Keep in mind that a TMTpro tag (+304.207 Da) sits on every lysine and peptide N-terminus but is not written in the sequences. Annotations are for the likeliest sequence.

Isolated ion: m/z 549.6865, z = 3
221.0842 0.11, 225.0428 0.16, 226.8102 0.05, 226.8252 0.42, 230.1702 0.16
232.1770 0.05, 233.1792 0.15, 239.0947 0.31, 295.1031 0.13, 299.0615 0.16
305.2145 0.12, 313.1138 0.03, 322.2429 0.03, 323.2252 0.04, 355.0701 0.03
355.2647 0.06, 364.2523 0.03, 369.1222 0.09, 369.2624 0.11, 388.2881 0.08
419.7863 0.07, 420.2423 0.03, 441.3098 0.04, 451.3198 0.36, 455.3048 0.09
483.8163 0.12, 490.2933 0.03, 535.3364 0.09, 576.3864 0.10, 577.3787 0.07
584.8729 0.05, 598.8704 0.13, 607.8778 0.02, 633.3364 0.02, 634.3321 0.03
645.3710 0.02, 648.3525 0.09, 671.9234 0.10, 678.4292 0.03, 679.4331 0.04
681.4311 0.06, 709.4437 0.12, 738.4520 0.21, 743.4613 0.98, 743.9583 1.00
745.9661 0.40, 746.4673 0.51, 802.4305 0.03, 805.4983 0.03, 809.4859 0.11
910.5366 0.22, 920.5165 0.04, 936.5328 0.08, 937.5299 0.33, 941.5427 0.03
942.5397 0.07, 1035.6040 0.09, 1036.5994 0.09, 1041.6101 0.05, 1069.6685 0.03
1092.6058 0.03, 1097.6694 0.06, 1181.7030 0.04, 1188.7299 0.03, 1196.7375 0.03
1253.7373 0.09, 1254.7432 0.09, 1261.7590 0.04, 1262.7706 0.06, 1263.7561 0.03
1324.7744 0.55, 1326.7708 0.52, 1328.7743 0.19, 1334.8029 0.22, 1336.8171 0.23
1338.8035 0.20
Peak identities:
ion	m/z
y1 +K	451.3198
y3 +MV	681.4311
y4 +G	738.4520
y5 +A	809.4859
y6 +T	910.5366
b1 2+ +K	369.2624
b2 2+ +T	419.7863
b3 2+ +A	455.3048
b4 2+ +G	483.8163
b5 +M	1097.6694
b6 +V	1196.7375
b6 2+	598.8704
a5	1069.6685
cleaved tag	305.2145
Call: KTAGMVK, probability 90%
Modifications: only the fixed ones
Molecular formula: C55[13C]21H134N12[15N]6O18S
Backbone bonds with an ion: 6 of 6
Measured neutral mass: 1646.038 Da
Order not shown by the fragments: none

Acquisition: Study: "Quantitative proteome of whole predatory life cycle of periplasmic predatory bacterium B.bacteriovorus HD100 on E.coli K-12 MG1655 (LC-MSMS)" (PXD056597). The sample analysed here came from Bdellovibrio bacteriovorus HD100. Recorded for this sample: strain: HD100 and K-12 MG1655; material: cell pellet; genotype: wild type; medium: Ca/HEPES buffer. Enzyme used for proteolysis: trypsin. Instrument: Orbitrap Fusion Lumos.